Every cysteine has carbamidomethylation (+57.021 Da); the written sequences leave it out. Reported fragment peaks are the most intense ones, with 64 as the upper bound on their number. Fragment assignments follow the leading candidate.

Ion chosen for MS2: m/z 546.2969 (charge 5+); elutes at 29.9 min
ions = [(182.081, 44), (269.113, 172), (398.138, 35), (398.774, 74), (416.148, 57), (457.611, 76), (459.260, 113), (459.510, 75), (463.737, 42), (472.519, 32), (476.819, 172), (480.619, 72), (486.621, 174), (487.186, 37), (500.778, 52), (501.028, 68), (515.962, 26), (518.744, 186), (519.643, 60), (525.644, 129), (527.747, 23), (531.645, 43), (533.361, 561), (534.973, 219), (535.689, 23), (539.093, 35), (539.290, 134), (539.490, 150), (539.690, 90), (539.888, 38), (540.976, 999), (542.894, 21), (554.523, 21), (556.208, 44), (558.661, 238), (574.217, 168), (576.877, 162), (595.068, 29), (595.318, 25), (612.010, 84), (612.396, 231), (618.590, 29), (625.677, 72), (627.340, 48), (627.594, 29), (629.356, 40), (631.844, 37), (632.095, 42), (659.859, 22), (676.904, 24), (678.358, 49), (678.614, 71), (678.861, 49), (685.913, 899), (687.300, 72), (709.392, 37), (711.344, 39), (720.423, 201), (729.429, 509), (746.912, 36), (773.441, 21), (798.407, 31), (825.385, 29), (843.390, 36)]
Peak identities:
659.859 → y(11)^2
709.392 → y(12)^2
773.441 → y(13)^2
515.962 → y(13)^3
558.661 → y(14)^3
629.356 → y(16)^3
527.747 → b(9)^2
711.344 → b(6)-17
825.385 → b(7)-17
518.744 → b(9)-18^2
542.894 → precursor-17^5
Putative IDs:
- QQVRSENPDKKVTELGSKVRDKW | uncertain
Neutral mass: 2726.448 Da

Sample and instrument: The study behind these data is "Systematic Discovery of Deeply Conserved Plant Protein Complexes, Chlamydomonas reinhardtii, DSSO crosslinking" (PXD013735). Sample source (organism): Chlamydomonas reinhardtii. Conditions of this sample: run type: fraction series; strain: UTEX 90; material: whole-cell native extract; treatment: DSSO crosslinking (0.5 mM, 1 hour); extract: size exclusion chromatography fraction of native extract; fraction: SEC fraction 16. The peptides come from proteins digested with chymotrypsin. Instrument used: Orbitrap Fusion Lumos. Fragmentation used: CID.